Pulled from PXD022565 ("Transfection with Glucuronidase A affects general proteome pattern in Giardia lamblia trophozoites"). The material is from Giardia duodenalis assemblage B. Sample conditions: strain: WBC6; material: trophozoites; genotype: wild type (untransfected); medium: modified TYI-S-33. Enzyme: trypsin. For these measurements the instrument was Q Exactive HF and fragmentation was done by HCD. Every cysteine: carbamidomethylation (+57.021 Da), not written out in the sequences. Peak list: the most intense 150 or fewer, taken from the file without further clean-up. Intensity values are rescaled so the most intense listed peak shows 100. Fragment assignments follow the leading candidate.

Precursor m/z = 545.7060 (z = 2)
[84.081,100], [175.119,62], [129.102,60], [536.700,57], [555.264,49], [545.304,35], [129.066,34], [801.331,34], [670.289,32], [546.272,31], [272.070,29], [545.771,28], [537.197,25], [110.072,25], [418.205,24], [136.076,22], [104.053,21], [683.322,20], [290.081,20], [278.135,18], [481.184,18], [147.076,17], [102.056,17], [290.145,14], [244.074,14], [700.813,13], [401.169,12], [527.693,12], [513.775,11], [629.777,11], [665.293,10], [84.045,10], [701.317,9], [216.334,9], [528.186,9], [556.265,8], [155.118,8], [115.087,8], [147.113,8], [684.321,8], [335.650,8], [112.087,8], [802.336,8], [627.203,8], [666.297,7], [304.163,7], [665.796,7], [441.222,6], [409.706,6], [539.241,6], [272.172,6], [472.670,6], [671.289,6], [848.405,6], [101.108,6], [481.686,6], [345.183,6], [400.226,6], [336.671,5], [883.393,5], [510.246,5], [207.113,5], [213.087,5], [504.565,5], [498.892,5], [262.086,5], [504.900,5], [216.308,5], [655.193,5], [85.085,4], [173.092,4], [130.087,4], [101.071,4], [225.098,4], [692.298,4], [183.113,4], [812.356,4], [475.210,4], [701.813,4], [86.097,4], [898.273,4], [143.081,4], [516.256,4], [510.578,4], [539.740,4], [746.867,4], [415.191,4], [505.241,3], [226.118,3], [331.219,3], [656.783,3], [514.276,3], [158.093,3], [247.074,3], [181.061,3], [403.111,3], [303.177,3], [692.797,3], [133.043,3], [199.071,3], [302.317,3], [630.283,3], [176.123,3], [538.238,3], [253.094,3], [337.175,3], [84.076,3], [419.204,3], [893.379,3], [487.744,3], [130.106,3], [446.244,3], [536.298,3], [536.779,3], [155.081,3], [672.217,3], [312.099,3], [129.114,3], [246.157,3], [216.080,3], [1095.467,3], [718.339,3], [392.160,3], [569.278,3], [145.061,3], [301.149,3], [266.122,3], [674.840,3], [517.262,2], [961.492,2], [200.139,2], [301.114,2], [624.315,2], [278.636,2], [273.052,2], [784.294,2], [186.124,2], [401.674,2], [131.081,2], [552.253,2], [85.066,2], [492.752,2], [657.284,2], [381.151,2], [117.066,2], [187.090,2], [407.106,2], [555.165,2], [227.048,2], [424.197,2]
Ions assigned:
* 84.045 = E-H2O immonium
* 101.071 = Q immonium
* 102.056 = a1
* 104.053 = M immonium
* 110.072 = H immonium
* 112.087 = R-NH3 immonium
* 129.114 = R immonium
* 133.043 = C(cam) immonium
* 158.093 = y1-NH3
* 175.119 = y1
* 176.123 = y1+i
* 225.098 = int. DH-CO
* 247.074 = int. MD
* 253.094 = int. DH
* 262.086 = a2
* 272.070 = b2-H2O
* 278.135 = y4²⁺
* 278.636 = y4²⁺+i
* 290.081 = b2
* 290.145 = y2
* 335.650 = y5²⁺
* 381.151 = int. DHQ
* 392.160 = y6-H2O²⁺
* 401.169 = y6²⁺
* 401.674 = y6²⁺+i
* 403.111 = b3-H2O
* 407.106 = int. CMD
* 418.205 = y3
* 419.204 = y3+i
* 472.670 = y7-NH3²⁺
* 481.184 = y7²⁺
* 481.686 = y7²⁺+i
* 536.700 = prec-H2O²⁺
* 537.197 = prec-H2O²⁺+i
* 538.238 = y4-NH3
* 555.264 = y4
* 556.265 = y4+i
* 655.193 = b5-H2O
* 670.289 = y5
* 671.289 = y5+i
* 801.331 = y6
* 802.336 = y6+i
Candidate: ECMDHQDR
P(correct): 99%
Competing matches: none found
Modifications: only the fixed ones
Elemental formula: C40H63N15O17S2
Bond coverage: 7 of 7
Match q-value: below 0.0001
Species: Giardia duodenalis